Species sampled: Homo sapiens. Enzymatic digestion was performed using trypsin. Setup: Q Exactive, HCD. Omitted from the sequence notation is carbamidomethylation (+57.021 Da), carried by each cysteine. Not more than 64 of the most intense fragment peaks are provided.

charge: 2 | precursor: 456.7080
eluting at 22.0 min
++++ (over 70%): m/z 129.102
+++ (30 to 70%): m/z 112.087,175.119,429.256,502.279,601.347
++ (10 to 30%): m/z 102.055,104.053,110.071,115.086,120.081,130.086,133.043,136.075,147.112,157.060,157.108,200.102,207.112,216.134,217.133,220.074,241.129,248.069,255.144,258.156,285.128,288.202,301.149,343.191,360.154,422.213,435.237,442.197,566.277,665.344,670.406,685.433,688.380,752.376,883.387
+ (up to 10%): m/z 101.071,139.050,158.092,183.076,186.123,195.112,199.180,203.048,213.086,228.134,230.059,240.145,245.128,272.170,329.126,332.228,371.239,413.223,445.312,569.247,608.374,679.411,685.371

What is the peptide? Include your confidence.
CSVMM[Oxidation]IR
Est. probability: 0.95
Close rivals: none found

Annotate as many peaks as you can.
y_5-CH4SO = 601.347, y_4-CH4SO = 502.279, imm(R-NH3) = 112.087, y_1 = 175.119, a_1 = 133.043, y_4 = 566.277, y_6-CH4SO = 688.380, a_2 = 220.074, y_5 = 665.344, b_2 = 248.069, imm(M) = 104.053, y_6 = 752.376, y_3 = 435.237, y_2 = 288.202, y_1-H2O = 157.108, b_2-H2O = 230.059, b_3-H2O = 329.126, y_1-NH3 = 158.092, y_3-CH4SO = 371.239